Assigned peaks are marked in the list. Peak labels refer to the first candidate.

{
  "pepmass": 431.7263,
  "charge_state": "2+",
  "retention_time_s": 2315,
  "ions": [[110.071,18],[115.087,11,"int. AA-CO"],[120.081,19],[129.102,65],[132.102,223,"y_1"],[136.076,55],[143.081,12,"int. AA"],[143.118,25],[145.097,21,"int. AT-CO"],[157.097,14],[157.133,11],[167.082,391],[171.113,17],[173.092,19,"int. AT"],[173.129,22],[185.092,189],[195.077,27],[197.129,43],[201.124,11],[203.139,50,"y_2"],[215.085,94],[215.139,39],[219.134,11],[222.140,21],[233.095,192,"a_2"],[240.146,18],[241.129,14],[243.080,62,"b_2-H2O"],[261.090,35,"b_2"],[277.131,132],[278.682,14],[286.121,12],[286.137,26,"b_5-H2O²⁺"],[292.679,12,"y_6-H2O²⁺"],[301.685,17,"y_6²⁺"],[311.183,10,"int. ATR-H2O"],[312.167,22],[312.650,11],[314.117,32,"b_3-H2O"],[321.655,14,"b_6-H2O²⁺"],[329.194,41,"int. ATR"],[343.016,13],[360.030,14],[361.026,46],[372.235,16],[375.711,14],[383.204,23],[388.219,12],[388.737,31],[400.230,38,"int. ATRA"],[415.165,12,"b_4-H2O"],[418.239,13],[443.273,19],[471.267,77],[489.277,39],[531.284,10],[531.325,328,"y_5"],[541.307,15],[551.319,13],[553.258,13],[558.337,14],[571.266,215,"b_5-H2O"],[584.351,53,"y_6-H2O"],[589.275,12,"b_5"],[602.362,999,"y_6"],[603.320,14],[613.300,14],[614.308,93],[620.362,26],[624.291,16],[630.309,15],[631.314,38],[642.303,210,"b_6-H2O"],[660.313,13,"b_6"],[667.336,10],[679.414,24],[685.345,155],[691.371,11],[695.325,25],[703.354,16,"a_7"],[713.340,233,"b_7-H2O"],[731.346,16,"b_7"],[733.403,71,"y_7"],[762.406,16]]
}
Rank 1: EMATRAAL
Certainty: very strong
Chemical formula: C35H63N11O12S; Calculated monoisotopic mass: 861.4378 Da; Explained intensity: 58%; Bonds covered: 6 of 7; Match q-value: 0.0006; Source protein: Transforming protein RhoA (RHOA, P61586); Position in protein: 172-179; Species: Homo sapiens; Measured neutral mass: 861.438 Da; Order taken from the database: T4-R5

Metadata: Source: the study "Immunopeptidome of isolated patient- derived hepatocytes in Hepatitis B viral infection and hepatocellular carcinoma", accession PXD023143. The biological material was derived from Homo sapiens. The sample: extract: HLA-I bound peptides (immunoprecipitation). Keep in mind that nobody digested this sample with a protease before measuring it. Setup: Orbitrap Fusion Lumos, HCD.